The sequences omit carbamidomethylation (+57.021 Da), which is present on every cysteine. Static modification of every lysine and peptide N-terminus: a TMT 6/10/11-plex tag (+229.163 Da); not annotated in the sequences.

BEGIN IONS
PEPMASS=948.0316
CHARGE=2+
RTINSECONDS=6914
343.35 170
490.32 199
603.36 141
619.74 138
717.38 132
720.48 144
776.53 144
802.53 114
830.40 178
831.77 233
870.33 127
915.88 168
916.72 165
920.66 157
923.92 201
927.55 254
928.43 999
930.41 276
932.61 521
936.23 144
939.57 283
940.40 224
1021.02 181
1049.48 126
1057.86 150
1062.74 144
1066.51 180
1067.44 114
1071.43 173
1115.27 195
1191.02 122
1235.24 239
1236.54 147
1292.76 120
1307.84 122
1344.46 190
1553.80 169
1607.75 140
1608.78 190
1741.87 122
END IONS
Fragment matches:
mz,ion
720.48,y4
1292.76,y10
343.35,b1
490.32,b2
603.36,b3
717.38,b5
830.40,b6
927.55,b7-H2O
928.43,b7-NH3
802.53,a6
Assignment: LFIGGLN[Deamidated]TETNEK
Conf.: 70%
Competing matches: LFIGGLNTETNEK with an M+1 precursor (confidence 10%)
Either deamidation, or the instrument picked a heavier isotope.
Measured neutral mass: 1894.049 Da

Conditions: Derived from Homo sapiens. Proteins were proteolysed with trypsin. Fragmentation: CID; instrument: Orbitrap Fusion Lumos. MS2 resolution: low (0.5 m/z tolerance).